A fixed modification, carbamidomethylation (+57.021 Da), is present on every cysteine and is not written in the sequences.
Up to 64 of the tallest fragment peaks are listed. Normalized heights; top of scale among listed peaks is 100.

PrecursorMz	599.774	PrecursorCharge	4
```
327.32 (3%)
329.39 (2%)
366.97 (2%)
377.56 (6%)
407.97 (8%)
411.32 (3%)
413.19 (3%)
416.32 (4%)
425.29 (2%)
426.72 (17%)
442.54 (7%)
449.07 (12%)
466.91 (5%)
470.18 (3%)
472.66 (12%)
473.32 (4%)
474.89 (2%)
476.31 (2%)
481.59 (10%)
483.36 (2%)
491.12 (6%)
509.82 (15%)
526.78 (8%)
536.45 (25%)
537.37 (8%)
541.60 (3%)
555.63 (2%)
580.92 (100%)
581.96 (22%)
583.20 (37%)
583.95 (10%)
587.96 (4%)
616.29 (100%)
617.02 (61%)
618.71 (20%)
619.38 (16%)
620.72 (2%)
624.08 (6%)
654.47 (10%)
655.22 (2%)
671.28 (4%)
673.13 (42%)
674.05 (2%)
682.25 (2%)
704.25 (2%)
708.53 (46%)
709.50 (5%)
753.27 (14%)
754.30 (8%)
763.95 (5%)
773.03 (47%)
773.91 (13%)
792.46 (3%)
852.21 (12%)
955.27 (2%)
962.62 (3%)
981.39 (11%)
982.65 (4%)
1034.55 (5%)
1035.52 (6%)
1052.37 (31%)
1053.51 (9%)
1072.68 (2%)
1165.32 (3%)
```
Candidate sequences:
1) ASGLT(ph)QDVEAIAAQFNDETAHK	0.60
2) AS(ph)GLTQDVEAIAAQFNDETAHK	0.30
Localization is not certain.
Neutral mass: 2395.067 Da
What each peak is, taking the likeliest candidate: 580.92: y10++; 616.29: y11++; 673.13: y12++; 449.07: y12+++; 708.53: y13++; 472.66: y13+++; 773.03: y14++; 753.27: b7; 852.21: b8; 426.72: b8++; 981.39: b9; 1052.37: b10; 526.78: b10++; 1165.32: b11; 583.20: b11++; 618.71: b12++; 654.47: b13++; 682.25: y6-H2O; 655.22: b7-H3PO4; 1053.51: b10 13C

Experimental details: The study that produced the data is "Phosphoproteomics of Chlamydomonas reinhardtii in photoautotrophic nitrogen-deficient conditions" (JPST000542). The study asks which phosphorylation events depend on the kinase TAR1 in Chlamydomonas reinhardtii under photoautotrophic nitrogen-deficient conditions with air containing 5% CO2. Wild type, the tar1-1 mutant and a third line (C1, probably a complemented line) were sampled at 0, 0.5 and 6 h, with four replicates each, for phosphoproteomics. Recorded for this sample: organism: Chlamydomonas reinhardtii; material: cells; medium: photoautotrophic, nitrogen-deficient, air with 5% CO2. Peptides were generated by digestion with trypsin. Spectra were acquired on LTQ Orbitrap. Fragment masses are of low resolution, good to about 0.5 m/z.